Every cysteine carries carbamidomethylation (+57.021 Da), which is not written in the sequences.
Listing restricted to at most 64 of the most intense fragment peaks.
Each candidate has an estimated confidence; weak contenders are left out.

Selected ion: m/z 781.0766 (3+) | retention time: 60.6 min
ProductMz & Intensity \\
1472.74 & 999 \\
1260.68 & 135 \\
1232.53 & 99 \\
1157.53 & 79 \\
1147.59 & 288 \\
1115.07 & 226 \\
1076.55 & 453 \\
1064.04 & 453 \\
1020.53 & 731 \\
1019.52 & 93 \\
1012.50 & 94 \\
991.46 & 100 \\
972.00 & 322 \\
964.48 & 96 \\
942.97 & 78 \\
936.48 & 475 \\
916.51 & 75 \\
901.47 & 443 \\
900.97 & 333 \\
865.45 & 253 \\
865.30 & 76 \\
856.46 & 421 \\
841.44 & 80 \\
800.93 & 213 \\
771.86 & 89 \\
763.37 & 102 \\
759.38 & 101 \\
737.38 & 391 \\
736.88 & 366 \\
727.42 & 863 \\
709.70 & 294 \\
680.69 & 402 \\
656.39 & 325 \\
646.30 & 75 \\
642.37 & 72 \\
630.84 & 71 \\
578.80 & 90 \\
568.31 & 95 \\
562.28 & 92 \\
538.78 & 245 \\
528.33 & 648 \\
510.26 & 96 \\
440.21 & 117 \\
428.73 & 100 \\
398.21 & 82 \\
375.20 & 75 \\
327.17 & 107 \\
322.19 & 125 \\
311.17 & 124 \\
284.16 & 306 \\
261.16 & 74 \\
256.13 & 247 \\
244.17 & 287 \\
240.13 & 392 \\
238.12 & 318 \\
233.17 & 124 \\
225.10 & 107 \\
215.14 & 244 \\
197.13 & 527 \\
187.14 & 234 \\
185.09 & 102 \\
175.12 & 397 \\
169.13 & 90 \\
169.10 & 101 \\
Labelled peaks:
244.17 y2 +PK
528.33 y5 +GAR
656.39 y6 +Q
727.42 y7 +A
856.46 y8 +E
428.73 y8(2+)
1019.52 y9 +Y
510.26 y9(2+)
1076.55 y10 +G
538.78 y10(2+)
1147.59 y11 +A
1260.68 y12 +L
630.84 y12(2+)
1472.74 y14 +PD
736.88 y14(2+)
800.93 y15(2+) +K
865.45 y16(2+) +E
900.97 y17(2+) +A
936.48 y18(2+) +A
972.00 y19(2+) +A
1020.53 y20(2+) +P
680.69 y20(3+)
1064.04 y21(2+) +S
709.70 y21(3+)
215.14 b2 +LT
197.13 b2-18
284.16 b3-18
187.14 a2
169.10 int. PA
185.09 int. SP
238.12 int. SPA-18
240.13 int. PAA
256.13 int. SPA
311.17 int. PAAA
327.17 int. SPAA
440.21 int. PAAAE
568.31 int. PAAAEK
737.38 y14(2+)+i
901.47 y17(2+)+i
Sequences that fit:
1. LTSPAAAEKPDLAGYEAQGARPK: 0.99
Modified residues: none
Molecular formula: C102H165N29O34
Calculated monoisotopic mass: 2340.2074 Da
Error: +0.3 ppm
Matched intensity: 82%
Bonds covered: 17 of 22
Protein match: G-protein-signaling modulator 1 (Gpsm1, Q6IR34)
Location: 382-404
Species: Mus musculus
Precursor neutral mass: 2340.208 Da
Stretches of unproven order: L1-T2, P10-D11, G19-R21, P22-K23

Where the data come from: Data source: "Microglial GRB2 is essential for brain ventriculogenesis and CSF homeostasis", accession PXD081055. Sample from Mus musculus. Sample conditions: material: whole brain; genotype: microglia-specific Grb2 knockout (Cx3cr1-Cre Grb2 fl/fl); health: hydrocephalus. The proteins had been digested by trypsin. Spectra were recorded on Q Exactive Plus using HCD fragmentation.